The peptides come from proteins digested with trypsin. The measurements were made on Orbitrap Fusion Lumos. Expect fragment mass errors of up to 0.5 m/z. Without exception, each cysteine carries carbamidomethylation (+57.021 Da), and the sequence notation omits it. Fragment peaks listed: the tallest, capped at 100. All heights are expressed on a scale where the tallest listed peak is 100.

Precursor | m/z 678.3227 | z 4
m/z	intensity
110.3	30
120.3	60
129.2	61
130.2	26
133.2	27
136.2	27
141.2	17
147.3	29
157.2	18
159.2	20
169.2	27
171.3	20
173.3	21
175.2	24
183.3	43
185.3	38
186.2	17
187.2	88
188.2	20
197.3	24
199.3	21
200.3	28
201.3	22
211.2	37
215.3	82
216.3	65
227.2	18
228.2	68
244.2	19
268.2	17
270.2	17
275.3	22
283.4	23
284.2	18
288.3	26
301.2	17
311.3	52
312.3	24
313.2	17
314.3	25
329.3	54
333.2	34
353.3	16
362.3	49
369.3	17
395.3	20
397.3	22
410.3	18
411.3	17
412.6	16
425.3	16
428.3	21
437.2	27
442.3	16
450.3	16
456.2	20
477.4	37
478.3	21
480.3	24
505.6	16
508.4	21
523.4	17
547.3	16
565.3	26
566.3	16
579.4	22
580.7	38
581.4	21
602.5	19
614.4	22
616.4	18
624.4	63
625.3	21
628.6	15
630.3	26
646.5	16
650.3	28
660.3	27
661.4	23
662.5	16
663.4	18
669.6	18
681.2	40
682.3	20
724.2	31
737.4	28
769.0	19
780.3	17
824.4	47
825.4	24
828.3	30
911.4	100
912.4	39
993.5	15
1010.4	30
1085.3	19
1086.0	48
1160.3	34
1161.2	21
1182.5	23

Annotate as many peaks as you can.
110.3 → H immonium
120.3 → F immonium
129.2 → y1-H2O
147.3 → y1
200.3 → a2
228.2 → b2
275.3 → y2
301.2 → a3
329.3 → b3
362.3 → y3
425.3 → b4-NH3
442.3 → b4
477.4 → y4
523.4 → b5-H2O
624.4 → y5
625.3 → y5 M+1
724.2 → y19^3
737.4 → y6
824.4 → y7
825.4 → y7 M+1
911.4 → y8
912.4 → y8 M+1
993.5 → y17^2 or y9-NH3
1010.4 → y9
1182.5 → y11 or y21-H2O^2

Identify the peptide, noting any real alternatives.
INTLVPSHDEDFCGDVSSLFDSKK (prob. 99%)

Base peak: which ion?
m/z 911.4 is identified as y8, representing the last 8 residues (SSLFDSKK), charge 1+.

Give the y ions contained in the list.
y1, y2, y3, y4, y5, y6, y7, y8, y9 and y19.

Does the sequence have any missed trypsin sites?
It contains 1, located after K23.

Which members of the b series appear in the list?
b2, b3 and b4.